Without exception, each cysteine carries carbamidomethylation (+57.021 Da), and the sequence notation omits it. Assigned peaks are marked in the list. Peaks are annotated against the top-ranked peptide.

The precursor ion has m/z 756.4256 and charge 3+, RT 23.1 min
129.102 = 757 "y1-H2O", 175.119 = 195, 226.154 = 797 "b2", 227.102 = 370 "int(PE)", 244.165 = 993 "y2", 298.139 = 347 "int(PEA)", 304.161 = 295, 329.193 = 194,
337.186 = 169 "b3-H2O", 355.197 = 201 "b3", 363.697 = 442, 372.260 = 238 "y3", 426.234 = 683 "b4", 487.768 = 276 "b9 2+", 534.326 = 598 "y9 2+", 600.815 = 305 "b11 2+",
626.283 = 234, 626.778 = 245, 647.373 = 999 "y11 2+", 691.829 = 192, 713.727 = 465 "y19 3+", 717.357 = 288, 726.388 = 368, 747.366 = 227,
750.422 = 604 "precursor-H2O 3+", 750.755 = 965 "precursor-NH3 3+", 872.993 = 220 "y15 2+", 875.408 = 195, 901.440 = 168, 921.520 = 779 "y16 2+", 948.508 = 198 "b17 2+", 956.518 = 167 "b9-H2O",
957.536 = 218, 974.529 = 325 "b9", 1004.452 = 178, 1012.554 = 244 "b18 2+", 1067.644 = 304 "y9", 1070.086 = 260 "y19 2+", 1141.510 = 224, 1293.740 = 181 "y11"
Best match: KPEAPPPKEPEPEKVIEKPK
P(correct): 0.90
Competing matches: none close
PTMs: none
Theoretical neutral mass: 2266.2573 Da
Precursor mass error: -1.0 ppm
Matched intensity: 76%
Species: Homo sapiens
Neutral mass: 2266.255 Da

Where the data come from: Sample species: Homo sapiens. Conditions of this sample: method: strong cation exchange fractionation; extract: strong cation exchange peptide fraction; fraction: SCX fraction 5. Protein digestion was performed with trypsin. Fragment ions were generated by HCD.